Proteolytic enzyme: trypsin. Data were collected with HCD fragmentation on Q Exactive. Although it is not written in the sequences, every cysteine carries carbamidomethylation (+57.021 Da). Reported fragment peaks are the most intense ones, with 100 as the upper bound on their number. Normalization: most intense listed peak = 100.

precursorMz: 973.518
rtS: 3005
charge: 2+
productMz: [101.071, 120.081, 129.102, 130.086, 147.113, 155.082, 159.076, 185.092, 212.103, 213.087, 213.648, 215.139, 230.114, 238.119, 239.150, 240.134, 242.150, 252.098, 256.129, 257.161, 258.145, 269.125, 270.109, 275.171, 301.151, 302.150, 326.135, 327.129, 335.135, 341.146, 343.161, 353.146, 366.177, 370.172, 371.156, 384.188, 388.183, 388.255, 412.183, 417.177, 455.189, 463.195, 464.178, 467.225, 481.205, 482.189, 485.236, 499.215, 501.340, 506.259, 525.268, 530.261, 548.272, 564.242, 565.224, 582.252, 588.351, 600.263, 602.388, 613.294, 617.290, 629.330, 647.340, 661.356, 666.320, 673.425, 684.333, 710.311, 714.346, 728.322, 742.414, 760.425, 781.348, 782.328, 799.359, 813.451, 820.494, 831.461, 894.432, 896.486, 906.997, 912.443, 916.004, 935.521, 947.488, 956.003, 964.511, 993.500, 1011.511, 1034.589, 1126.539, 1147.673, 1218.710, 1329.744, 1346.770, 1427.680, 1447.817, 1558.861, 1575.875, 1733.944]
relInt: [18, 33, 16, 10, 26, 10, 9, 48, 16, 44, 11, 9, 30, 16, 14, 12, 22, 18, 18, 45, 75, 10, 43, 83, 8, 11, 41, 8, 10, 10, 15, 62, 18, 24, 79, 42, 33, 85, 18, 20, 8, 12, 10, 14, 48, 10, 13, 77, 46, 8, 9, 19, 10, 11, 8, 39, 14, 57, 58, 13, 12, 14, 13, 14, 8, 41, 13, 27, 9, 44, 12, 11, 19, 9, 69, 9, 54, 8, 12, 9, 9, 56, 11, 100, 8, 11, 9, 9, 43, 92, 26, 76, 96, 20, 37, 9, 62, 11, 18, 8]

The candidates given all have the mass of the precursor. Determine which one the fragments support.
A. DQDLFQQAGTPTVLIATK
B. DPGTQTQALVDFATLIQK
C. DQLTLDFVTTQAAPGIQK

Option: B; peptide: DPGTQTQALVDFATLIQK. In terms of matched b and y ions, the counts are 2 for A, 26 for B and 4 for C.

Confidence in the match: 99%
Fragment annotation:
- 147.113: y1+
- 275.171: y2+
- 388.255: y3+
- 501.340: y4+
- 602.388: y5+
- 673.425: y6+
- 820.494: y7+
- 935.521: y8+
- 1034.589: y9+
- 1147.673: y10+
- 1218.710: y11+
- 1346.770: y12+
- 1447.817: y13+
- 1575.875: y14+
- 1733.944: y16+
- 916.004: y17++
- 213.087: b2+
- 270.109: b3+
- 371.156: b4+
- 499.215: b5+
- 600.263: b6+
- 728.322: b7+
- 799.359: b8+
- 912.443: b9+
- 1011.511: b10+
- 1126.539: b11+
- 129.102: y1-H2O+
- 130.086: y1-NH3+
- 257.161: y2-H2O+
- 258.145: y2-NH3+
- 1329.744: y12-NH3+
- 1558.861: y14-NH3+
- 906.997: y17-H2O++
- 252.098: b3-H2O+
- 353.146: b4-H2O+
- 481.205: b5-H2O+
- 482.189: b5-NH3+
- 582.252: b6-H2O+
- 710.311: b7-H2O+
- 781.348: b8-H2O+
- 782.328: b8-NH3+
- 894.432: b9-H2O+
- 993.500: b10-H2O+
- 1427.680: b14-H2O+
- 185.092: a2+
- 343.161: a4+
- 964.511: prec-H2O++
- 155.082: PG internal
- 159.076: GT internal
- 212.103: TQ-H2O internal
- 215.139: TL internal
- 230.114: TQ internal
- 238.119: PGT-H2O internal
- 242.150: IQ internal
- 256.129: PGT internal
- 301.151: TQA internal
- 384.188: PGTQ internal
- 388.183: GTQT internal
- 485.236: PGTQT internal
- 613.294: PGTQTQ internal
- 101.071: Imm-Q
- 120.081: Imm-F